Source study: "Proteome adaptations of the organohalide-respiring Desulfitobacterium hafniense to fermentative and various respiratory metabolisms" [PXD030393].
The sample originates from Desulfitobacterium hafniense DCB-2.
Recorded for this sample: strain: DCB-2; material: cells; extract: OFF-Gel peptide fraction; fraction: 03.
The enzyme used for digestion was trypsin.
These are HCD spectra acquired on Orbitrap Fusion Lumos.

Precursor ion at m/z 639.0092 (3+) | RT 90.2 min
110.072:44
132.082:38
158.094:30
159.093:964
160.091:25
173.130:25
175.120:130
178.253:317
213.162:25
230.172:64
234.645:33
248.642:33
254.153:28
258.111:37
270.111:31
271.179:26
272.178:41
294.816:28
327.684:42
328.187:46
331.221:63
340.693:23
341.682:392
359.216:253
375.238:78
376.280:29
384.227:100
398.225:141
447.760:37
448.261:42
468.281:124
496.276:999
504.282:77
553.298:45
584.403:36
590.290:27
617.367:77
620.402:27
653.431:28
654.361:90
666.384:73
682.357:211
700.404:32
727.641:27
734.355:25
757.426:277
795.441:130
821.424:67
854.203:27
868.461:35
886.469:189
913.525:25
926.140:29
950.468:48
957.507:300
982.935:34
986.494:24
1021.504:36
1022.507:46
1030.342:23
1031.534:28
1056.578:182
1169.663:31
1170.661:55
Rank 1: (tmt)-EHWLVAEGM(ox)LESLR - very high
Error: +9.7 ppm; Explained intensity: 79%; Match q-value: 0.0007; Species: Desulfitobacterium hafniense; Measured neutral mass: 1914.006 Da; Stretches of unproven order: G8-M9, S12-L13
Identified fragments: 110.072 (imm(H)), 158.094 (y1-NH3), 159.093 (imm(W)), 175.120 (y1), 213.162 (internal LV), 230.172 (whole tag), 248.642 (b2(2+)), 258.111 (internal AEG), 271.179 (y2-NH3), 331.221 (a1), 341.682 (b3(2+)), 359.216 (b1), 375.238 (y3), 398.225 (b4(2+)), 447.760 (b5(2+)), 468.281 (a2), 496.276 (b2), 504.282 (y4), 617.367 (y5), 654.361 (a3), 682.357 (b3), 700.404 (y6-CH4SO), 757.426 (y7-CH4SO), 795.441 (b4), 821.424 (y7), 886.469 (y8-CH4SO), 950.468 (y8), 957.507 (y9-CH4SO), 1021.504 (y9), 1022.507 (y9 M+1), 1056.578 (y10-CH4SO), 1169.663 (y11-CH4SO)